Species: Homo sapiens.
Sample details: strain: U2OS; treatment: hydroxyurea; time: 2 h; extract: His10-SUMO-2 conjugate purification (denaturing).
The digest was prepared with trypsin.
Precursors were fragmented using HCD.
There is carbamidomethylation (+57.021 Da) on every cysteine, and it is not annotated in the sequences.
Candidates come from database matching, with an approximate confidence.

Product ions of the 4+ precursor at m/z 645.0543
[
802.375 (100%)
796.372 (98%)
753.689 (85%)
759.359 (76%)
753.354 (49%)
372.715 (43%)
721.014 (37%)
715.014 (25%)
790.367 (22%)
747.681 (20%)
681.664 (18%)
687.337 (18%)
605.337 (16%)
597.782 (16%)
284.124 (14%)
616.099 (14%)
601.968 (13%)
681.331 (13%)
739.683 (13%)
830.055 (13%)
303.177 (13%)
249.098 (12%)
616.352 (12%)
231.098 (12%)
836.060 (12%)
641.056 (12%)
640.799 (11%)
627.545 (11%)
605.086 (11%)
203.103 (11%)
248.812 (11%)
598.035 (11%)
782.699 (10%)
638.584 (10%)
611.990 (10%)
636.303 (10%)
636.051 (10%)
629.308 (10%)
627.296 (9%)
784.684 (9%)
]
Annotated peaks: 303.177: y2 +QR | 372.715: y5++ +RRE | 248.812: y5+++ | 687.337: y18+++ | 721.014: y19+++ +T | 759.359: y20+++ +D | 802.375: y21+++ +E | 836.060: y22+++ +T | 627.296: y22++++ | 284.124: b3-H2O | 640.799: precursor-NH3++++ | 627.545: y22++++ isotope | 641.056: precursor-NH3++++ isotope
Top candidate: ATEDTEQGREGEATATADRREQR
Est. probability: 0.90
Modified residues: none
Calculated monoisotopic mass: 2576.1811 Da
Precursor mass error: +2.7 ppm
Explained intensity: 40%
Species: Homo sapiens
Residues the ladder does not order: E6-D18, R19-E21, Q22-R23